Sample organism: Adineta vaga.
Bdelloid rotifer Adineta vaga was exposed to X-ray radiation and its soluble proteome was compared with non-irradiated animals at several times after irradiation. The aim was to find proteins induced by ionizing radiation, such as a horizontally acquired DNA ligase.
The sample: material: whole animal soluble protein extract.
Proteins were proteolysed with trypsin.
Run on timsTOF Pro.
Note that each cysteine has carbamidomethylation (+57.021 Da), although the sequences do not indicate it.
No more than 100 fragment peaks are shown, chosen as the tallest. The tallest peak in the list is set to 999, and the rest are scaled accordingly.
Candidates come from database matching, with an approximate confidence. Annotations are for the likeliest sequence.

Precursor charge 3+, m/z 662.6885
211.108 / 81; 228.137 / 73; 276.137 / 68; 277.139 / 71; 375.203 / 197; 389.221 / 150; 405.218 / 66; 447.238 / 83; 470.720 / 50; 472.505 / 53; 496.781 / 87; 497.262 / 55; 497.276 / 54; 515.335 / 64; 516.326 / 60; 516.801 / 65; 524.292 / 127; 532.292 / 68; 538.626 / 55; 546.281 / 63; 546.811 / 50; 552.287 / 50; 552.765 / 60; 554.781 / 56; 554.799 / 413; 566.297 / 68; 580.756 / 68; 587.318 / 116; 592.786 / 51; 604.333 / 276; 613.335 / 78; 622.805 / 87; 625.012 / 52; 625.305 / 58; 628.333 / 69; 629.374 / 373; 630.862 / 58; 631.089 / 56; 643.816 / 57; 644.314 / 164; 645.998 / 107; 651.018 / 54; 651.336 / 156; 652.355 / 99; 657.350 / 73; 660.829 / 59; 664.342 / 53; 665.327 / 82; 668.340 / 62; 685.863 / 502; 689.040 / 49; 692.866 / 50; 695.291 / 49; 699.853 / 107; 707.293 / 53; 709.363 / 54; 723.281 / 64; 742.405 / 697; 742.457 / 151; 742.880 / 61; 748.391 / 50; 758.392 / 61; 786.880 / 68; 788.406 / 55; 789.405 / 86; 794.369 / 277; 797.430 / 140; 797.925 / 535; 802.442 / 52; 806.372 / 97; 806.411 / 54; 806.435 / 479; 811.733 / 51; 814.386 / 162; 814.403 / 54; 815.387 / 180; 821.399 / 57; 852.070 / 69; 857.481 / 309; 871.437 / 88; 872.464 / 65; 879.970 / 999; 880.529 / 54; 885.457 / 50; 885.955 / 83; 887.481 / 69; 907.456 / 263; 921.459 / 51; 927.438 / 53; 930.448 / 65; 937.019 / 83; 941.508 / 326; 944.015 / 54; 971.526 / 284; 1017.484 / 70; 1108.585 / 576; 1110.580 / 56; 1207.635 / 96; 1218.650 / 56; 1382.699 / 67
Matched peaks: none
First choice: not identified
Precursor neutral mass: 1985.044 Da